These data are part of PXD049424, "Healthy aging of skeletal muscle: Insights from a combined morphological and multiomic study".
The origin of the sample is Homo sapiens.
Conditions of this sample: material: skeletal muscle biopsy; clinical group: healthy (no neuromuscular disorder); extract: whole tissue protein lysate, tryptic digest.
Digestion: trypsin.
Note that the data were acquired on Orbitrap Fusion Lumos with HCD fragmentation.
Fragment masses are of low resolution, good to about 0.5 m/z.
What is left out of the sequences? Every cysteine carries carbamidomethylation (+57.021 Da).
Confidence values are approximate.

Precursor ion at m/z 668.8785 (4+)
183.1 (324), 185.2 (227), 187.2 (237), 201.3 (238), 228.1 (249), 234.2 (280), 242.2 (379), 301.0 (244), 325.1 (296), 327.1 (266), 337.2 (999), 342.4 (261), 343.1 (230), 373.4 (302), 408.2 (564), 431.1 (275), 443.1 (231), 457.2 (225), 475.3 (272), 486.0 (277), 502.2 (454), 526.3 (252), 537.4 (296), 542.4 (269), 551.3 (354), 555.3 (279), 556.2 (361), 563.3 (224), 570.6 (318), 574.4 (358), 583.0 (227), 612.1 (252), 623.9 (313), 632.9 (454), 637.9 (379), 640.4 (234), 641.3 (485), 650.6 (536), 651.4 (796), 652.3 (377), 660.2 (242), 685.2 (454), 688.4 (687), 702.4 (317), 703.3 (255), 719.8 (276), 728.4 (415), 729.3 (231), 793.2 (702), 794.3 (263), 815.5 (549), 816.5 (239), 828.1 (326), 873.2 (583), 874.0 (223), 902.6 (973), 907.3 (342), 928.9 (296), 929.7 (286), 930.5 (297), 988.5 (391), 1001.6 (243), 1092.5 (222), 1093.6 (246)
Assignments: 234.2 (y2), 457.2 (y4-H2O or b11+++), 475.3 (y4), 574.4 (y5), 685.2 (b11++), 702.4 (y6), 728.4 (b12++), 793.2 (b13++), 815.5 (y7), 816.5 (y7 isotope), 873.2 (b14++)
Top hit: HKIPVKYLEFISECIIQVLQSK
Match confidence: near certain
PTMs: only the fixed ones; Chemical formula: C124H202N30O33S; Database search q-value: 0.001; Source protein: Myoglobin (MB, P02144); Species: Homo sapiens